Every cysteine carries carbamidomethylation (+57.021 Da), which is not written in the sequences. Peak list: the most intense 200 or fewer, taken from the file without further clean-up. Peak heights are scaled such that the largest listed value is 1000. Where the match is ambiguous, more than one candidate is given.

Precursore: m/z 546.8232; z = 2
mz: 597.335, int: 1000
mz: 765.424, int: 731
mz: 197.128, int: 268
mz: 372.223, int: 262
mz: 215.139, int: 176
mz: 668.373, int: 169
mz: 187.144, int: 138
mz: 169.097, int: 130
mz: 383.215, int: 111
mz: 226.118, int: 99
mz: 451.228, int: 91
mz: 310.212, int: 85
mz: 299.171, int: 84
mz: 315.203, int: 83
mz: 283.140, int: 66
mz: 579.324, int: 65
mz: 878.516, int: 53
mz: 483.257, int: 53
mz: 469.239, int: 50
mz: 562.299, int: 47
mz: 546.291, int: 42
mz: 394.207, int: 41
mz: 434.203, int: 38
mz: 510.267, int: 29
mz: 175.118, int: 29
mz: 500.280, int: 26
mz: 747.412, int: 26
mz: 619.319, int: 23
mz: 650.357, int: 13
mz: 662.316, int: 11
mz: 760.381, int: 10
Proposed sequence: LTIPAPQGPAK
Confidence in the match: near certain, 99%
Not ruled out: none found
Mass error: -1.9 ppm
Matched intensity: 89%
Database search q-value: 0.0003
Residues whose order the peaks leave open: L1-T2, P9-K11
Ion assignments: 169.097 internal PA; 187.144 a2; 197.128 b2-H2O; 215.139 b2; 226.118 internal PQ; 283.140 internal PQG; 299.171 y6²⁺; 310.212 b3-H2O; 315.203 y3; 372.223 y4; 383.215 y8²⁺; 394.207 internal PAPQ; 451.228 internal PAPQG; 483.257 y5-NH3; 500.280 y5; 597.335 y6; 668.373 y7; 765.424 y8

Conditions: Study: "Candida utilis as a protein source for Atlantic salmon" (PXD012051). Taxonomy: Salmo salar. Sample conditions: material: blood plasma. Digestion enzyme: trypsin. Measured on Q Exactive.